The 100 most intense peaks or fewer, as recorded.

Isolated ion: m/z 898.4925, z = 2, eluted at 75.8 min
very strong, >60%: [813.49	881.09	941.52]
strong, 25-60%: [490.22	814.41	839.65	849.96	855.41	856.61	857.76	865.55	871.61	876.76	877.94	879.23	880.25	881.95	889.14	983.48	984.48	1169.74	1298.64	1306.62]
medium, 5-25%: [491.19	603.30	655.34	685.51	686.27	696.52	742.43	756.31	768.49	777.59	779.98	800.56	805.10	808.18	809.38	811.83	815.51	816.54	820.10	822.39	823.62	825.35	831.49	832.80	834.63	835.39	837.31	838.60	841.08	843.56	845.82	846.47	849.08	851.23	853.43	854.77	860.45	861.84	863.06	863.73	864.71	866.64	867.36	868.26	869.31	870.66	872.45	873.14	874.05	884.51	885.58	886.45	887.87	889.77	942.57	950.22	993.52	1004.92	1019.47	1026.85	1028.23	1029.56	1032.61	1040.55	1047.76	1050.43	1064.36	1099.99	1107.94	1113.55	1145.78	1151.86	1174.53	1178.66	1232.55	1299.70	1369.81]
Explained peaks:
- 813.49: y7
- 941.52: y8
- 983.48: b9
- 855.41: b8
- 814.41: y7 isotope
- 490.22: y4
- 984.48: b9 isotope
- 1306.62: b12
- 1169.74: y10
- 1298.64: y11
- 942.57: y8 isotope
- 1040.55: y9
- 756.31: b7
- 603.30: y5
- 777.59: y14++
- 1369.81: y12
- 685.51: y12++
- 1299.70: y11 isotope
- 491.19: y4 isotope
Candidate sequences:
* IEALAEEVQPLLSEVR - 0.99
Modifications: none
Chemical formula: C79H134N20O27
Monoisotopic mass: 1794.9727 Da
Intensity explained: 28%
Order not shown by the fragments: I1-E2, A3-L4, P10-L11, S13-R16

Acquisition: Digestion of the proteins employed trypsin. Spectra were acquired by CID fragmentation. Fragment masses are of low resolution, good to about 0.5 m/z.